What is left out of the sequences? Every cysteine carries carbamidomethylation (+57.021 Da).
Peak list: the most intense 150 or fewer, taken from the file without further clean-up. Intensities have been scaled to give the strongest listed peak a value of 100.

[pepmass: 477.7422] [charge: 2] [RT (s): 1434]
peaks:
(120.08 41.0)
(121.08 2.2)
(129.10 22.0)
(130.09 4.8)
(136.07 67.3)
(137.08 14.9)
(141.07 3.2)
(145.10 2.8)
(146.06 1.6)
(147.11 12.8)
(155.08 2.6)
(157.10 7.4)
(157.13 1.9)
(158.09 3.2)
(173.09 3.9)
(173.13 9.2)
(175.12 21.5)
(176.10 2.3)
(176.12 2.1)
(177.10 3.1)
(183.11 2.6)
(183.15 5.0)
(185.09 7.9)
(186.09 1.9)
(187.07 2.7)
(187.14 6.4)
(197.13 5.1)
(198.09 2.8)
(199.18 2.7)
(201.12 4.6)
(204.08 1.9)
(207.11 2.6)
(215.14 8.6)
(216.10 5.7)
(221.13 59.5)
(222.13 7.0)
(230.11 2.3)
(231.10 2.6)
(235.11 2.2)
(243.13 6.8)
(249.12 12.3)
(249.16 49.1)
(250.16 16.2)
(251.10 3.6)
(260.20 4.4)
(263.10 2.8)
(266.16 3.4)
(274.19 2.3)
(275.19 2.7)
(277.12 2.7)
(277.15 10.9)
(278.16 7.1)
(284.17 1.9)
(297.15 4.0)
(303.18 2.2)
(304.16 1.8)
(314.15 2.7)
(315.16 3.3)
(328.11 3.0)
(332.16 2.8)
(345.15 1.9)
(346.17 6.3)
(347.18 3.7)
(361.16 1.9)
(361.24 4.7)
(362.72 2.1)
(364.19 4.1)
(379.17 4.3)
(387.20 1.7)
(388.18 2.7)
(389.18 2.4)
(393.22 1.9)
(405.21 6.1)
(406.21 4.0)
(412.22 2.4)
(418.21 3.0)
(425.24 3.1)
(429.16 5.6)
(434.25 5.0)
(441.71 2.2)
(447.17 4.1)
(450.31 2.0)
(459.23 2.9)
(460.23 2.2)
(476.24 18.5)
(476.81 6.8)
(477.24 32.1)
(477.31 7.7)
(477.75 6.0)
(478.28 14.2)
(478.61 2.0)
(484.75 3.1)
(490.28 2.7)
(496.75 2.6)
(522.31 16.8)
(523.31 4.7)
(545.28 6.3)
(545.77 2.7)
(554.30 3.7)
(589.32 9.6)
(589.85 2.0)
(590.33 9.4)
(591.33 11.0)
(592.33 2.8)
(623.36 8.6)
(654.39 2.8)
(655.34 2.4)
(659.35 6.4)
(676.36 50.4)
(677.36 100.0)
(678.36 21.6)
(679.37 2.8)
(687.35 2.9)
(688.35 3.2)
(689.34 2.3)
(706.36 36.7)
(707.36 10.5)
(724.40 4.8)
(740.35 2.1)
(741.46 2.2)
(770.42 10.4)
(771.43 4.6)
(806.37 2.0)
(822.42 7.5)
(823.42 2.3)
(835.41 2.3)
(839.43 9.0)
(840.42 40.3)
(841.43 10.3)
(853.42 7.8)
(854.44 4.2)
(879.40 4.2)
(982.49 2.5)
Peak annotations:
y1: 147.11
y2: 260.20
y3: 361.24
y4: 490.28
y5: 591.33
y6: 706.36
y7: 853.42
b2: 249.12
y1-H2O: 129.10
y1-NH3: 130.09
y6-H2O: 688.35
y6-NH3: 689.34
y7-H2O: 835.41
y7-H2O++: 418.21
a2: 221.13
int(DTET): 447.17
Imm-F: 120.08
Imm-F iso1: 121.08
a2 iso1: 222.13
y6 iso1: 707.36
Proposed peptides:
#1 TFDTETLK (firm, 99%)
PTMs: none | Formula: C42H67N9O16 | Calculated monoisotopic mass: 953.4706 Da | Precursor mass error: -0.8 ppm | Explained intensity: 23% | Backbone bonds with an ion: 7 of 7 | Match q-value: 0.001 | Protein: Hpc2-related domain-containing protein (pqn-80, A0A0K3AX73) | Location: 368-375 | Taxon: Caenorhabditis elegans

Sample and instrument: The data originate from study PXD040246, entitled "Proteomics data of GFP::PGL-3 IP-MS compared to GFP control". Taxon: Caenorhabditis elegans. Conditions of this sample: material: embryos; treatment: heat stress (26 °C); extract: GFP-Trap immunoprecipitation. Digestion: trypsin. Spectra were recorded on Orbitrap Exploris 480 using HCD fragmentation.